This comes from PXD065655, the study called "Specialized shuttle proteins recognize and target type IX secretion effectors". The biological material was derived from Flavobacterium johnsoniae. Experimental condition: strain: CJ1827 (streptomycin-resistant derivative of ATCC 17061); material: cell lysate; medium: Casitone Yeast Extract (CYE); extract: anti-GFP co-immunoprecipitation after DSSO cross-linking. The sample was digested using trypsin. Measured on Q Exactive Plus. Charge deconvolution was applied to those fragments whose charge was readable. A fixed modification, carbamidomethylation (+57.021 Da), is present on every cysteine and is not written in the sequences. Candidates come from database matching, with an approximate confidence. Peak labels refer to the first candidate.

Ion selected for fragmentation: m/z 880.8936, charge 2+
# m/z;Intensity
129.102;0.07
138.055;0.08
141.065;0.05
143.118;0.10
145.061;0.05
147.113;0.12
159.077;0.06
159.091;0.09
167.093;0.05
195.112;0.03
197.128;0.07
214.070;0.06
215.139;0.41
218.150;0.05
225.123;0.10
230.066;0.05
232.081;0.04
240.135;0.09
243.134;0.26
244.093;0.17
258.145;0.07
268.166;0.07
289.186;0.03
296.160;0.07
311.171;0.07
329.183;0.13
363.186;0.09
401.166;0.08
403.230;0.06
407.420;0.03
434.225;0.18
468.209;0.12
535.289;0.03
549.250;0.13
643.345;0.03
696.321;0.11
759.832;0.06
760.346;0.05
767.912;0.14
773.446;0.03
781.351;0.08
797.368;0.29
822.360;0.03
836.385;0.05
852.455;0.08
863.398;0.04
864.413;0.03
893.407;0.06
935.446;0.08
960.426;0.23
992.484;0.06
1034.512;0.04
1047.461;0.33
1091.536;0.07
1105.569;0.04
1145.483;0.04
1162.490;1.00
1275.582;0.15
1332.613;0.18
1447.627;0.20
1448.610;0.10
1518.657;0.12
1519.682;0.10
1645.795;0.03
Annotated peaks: y1+ = 147.113; y3+ = 363.186; y4+ = 434.225; y5+ = 549.250; y6+ = 696.321; y7+ = 797.368; y8+ = 960.426; y9+ = 1047.461; y10+ = 1162.490; y11+ = 1275.582; y13+ = 1447.627; y14+ = 1518.657; y14++ = 759.832; b2+ = 243.134; y1-H2O+ = 129.102; y2-H2O+ = 258.145; b2-H2O+ = 225.123; b3-H2O+ = 296.160; b5-H2O+ = 468.209; a2+ = 215.139; internal-AS-H2O = 141.065; internal-AS = 159.077; internal-ADG = 244.093; internal-DGID = 401.166
Possible peptides:
1. ELADGIDSYTFDASEK, 99%
PTMs: none | Theoretical neutral mass: 1759.7788 Da | Cleavages seen: 12 of 15 | Species: Flavobacterium johnsoniae | Observed mass: 1759.773 Da | Order not shown by the fragments: E1-L2, D4-G5, S14-E15